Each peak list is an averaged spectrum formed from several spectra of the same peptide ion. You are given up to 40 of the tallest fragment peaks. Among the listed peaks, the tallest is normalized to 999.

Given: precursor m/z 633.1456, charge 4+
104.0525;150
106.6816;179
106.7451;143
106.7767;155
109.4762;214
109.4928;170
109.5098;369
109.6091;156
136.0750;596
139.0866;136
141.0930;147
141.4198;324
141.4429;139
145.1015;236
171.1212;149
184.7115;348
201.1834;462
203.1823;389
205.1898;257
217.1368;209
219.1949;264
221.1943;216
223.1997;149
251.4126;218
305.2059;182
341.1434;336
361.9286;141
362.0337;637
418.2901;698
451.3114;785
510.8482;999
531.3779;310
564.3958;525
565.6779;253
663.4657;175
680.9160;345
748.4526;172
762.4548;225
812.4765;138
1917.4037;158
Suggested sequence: [+304.2054]-IIGK[+304.2054]PENYVMIVLK[+304.2054], 0.99
Formula: C97[13C]21H201N26[15N]3O28S
Calculated monoisotopic mass: 2528.5532 Da
Order taken from the database: G3-K4, P5-N7, V9-I11
Ion assignments:
ion	m/z
b4 2+	510.8482
y1	451.3114
b1	418.2901
imm(Y)	136.0750
y2	564.3958
b7 2+	680.9160
internal-PEN	341.1434
b2	531.3779
b8 2+	762.4548
tag ion	305.2059
y3	663.4657
imm(M)	104.0525

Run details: Source organism: Arabidopsis thaliana. Method used for fragmentation: HCD.